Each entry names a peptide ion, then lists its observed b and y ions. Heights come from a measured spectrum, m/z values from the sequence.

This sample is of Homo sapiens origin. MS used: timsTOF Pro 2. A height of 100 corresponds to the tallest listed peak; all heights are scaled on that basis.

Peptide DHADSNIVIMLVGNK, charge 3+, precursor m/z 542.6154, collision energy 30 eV
253.093; 28 (b2)
261.156; 4 (y2)
318.177; 13 (y3)
320.620; 5 (b6^2+)
324.130; 4 (b3)
331.189; 7 (y6^2+)
377.162; 8 (b7^2+)
387.731; 6 (y7^2+)
417.246; 30 (y4)
426.696; 12 (b8^2+)
437.265; 5 (y8^2+)
439.157; 5 (b4)
483.238; 11 (b9^2+)
526.189; 11 (b5)
530.330; 39 (y5)
640.232; 100 (b6)
654.834; 3 (b12^2+)
661.370; 52 (y6)
753.316; 64 (b7)
774.454; 82 (y7)
852.385; 30 (b8)
873.523; 23 (y8)
965.469; 8 (b9)
986.607; 3 (y9)
1096.509; 4 (b10)

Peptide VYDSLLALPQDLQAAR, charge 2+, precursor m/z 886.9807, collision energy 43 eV
246.156; 2 (y2)
263.139; 1 (b2)
317.193; 1 (y3)
378.166; 3 (b3)
445.252; 3 (y4)
465.198; 7 (b4)
558.336; 6 (y5)
578.282; 3 (b5)
673.363; 6 (y6)
691.366; 13 (b6)
762.403; 17 (b7)
801.421; 1 (y7)
875.487; 10 (b8)
898.474; 100 (y8)
1011.558; 21 (y9)
1082.595; 18 (y10)
1195.679; 8 (y11)
1308.763; 2 (y12)
1395.795; 2 (y13)
1456.768; 1 (b13)
1510.822; 1 (y14)
1527.805; 1 (b14)
1673.886; 1 (y15)

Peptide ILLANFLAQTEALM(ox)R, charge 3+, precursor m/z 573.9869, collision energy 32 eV
227.175; 14 (b2)
322.154; 18 (y2)
340.259; 26 (b3)
411.297; 12 (b4)
435.238; 18 (y3)
506.276; 32 (y4)
525.340; 24 (b5)
598.311; 23 (y10^2+)
635.318; 100 (y5)
655.332; 16 (y11^2+)
672.408; 46 (b6)
736.366; 73 (y6)
747.393; 18 (y13^2+)
785.492; 10 (b7)
856.529; 19 (b8)
864.424; 26 (y7)
935.461; 60 (y8)
984.588; 15 (b9)
1048.546; 25 (y9)
1195.614; 15 (y10)

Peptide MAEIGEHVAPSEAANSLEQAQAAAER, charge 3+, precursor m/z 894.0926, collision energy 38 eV
304.162; 14 (y2)
332.127; 34 (b3)
375.199; 37 (y3)
422.717; 26 (y8^2+)
445.212; 19 (b4)
446.236; 20 (y4)
487.239; 23 (y9^2+)
502.233; 13 (b5)
517.273; 18 (y5)
518.250; 15 (b10^2+)
543.781; 27 (y10^2+)
587.297; 11 (y11^2+)
626.287; 39 (b12^2+)
631.276; 13 (b6)
644.318; 21 (y12^2+)
645.331; 40 (y6)
661.806; 18 (b13^2+)
679.837; 20 (y13^2+)
697.324; 66 (b14^2+)
715.355; 9 (y14^2+)
716.369; 93 (y7)
754.346; 29 (b15^2+)
768.334; 6 (b7)
797.862; 32 (b16^2+)
844.427; 87 (y8)
854.404; 14 (b17^2+)
867.403; 18 (b8)
871.919; 21 (y17^2+)
918.925; 18 (b18^2+)
938.440; 55 (b9)
956.972; 24 (y19^2+)
973.470; 100 (y9)
982.955; 18 (b19^2+)
1018.473; 15 (b20^2+)
1035.493; 9 (b10)
1082.502; 23 (b21^2+)
1086.554; 5 (y10)
1118.021; 25 (b22^2+)
1118.533; 12 (y22^2+)
1122.525; 6 (b11)
1153.540; 25 (b23^2+)
1173.586; 20 (y11)
1189.058; 16 (b24^2+)
1239.596; 10 (y24^2+)
1251.567; 17 (b12)
1253.579; 9 (b25^2+)
1287.629; 7 (y12)
1322.604; 4 (b13)
1358.666; 10 (y13)
1393.642; 7 (b14)
1429.703; 10 (y14)
1507.685; 15 (b15)
1594.717; 11 (b16)

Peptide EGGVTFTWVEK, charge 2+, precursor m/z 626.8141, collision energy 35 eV
244.093; 21 (b3)
276.155; 35 (y2)
343.161; 38 (b4)
375.224; 46 (y3)
444.209; 47 (b5)
561.303; 35 (y4)
591.277; 28 (b6)
662.351; 100 (y5)
692.325; 4 (b7)
809.419; 91 (y6)
878.404; 42 (b8)
910.467; 61 (y7)
1009.535; 16 (y8)
1066.557; 20 (y9)
1123.578; 29 (y10)

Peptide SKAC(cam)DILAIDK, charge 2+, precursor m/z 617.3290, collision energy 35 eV
375.224; 29 (y3)
446.261; 55 (y4)
559.345; 100 (y5)
562.229; 7 (b5)
672.429; 14 (y6)
675.313; 37 (b6)
787.456; 37 (y7)
788.397; 15 (b7)
859.434; 20 (b8)

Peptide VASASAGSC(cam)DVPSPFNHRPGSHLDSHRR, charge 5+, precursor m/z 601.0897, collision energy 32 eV
278.159; 100 (y4^2+)
487.251; 58 (b6)
555.311; 22 (y4)
581.297; 36 (y10^2+)
631.305; 67 (b8)
783.422; 81 (y6)
906.362; 50 (b10)

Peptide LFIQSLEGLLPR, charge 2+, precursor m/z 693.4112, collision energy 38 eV
261.160; 32 (b2)
272.172; 91 (y2)
374.244; 72 (b3)
555.361; 42 (y5)
589.334; 41 (b5)
684.404; 65 (y6)
702.419; 64 (b6)
797.488; 34 (y7)
884.520; 100 (y8)
1012.579; 36 (y9)
1125.663; 34 (y10)